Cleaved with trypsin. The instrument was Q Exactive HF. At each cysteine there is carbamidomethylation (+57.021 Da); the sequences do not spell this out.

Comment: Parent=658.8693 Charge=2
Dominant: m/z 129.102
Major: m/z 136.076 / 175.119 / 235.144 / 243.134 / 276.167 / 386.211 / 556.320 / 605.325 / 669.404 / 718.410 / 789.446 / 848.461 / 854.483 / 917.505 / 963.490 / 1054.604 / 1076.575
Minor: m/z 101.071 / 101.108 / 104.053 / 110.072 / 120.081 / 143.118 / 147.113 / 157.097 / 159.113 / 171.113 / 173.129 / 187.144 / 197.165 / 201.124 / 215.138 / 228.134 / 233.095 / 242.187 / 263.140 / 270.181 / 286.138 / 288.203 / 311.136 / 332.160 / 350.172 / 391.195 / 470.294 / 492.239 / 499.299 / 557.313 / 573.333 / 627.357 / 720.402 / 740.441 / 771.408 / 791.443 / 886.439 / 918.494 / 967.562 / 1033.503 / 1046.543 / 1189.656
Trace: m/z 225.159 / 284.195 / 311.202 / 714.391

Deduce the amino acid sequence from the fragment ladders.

Precursor m/z 658.8693, charge 2+, neutral mass 1315.724 Da.

The y ladder begins at 19.018 (water plus a proton) and is read from the C-terminus:
y1 175.119: +156.101 = R
y3 386.211: +211.092 = perhaps N + P (order unknown)
y4 499.299: +113.088 = L/I
y5 556.320: +57.021 = G
y6 669.404: +113.084 = L/I
y7 740.441: +71.037 = A
y8 854.483: +114.042 = N
y9 967.562: +113.079 = L/I
y10 1054.604: +87.042 = S
Final y -> MH+: 262.13 = perhaps V + Y (order unknown)

From the N-terminus, the b series, with one proton (1.007) as its origin:
b2 263.140: +262.133 = perhaps V + Y (order unknown)
b3 350.172: +87.032 = S

What the steps support is (262.133 Da)SLNALGL(211.092 Da)R; they leave the rest open. Read L as L or I.

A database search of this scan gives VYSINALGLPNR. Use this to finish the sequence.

The gap of 262.133 is VY, calculated 262.132.
The gap of 211.092 is PN, calculated 211.096.
Total: 1315.725 Da calculated, 1315.724 Da from the precursor.

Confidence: very strong
Identified fragments: 175.12 y1; 386.21 y3; 499.30 y4; 556.32 y5; 669.40 y6; 740.44 y7; 854.48 y8; 967.56 y9; 1054.60 y10; 263.14 b2; 350.17 b3; 332.16 b3-H2O; 235.14 a2; 284.20 int(LGL); 136.08 Imm-Y
Probable second peptide in the scan: KLLDGAFGEVLR, charge 2, m/z 659.38; its peaks: 242.19 b2; 288.20 y2; 470.29 b4; 573.33 y5; 720.40 y6; 791.44 y7; 848.46 y8; 963.49 y9; 1076.58 y10; 1189.66 y11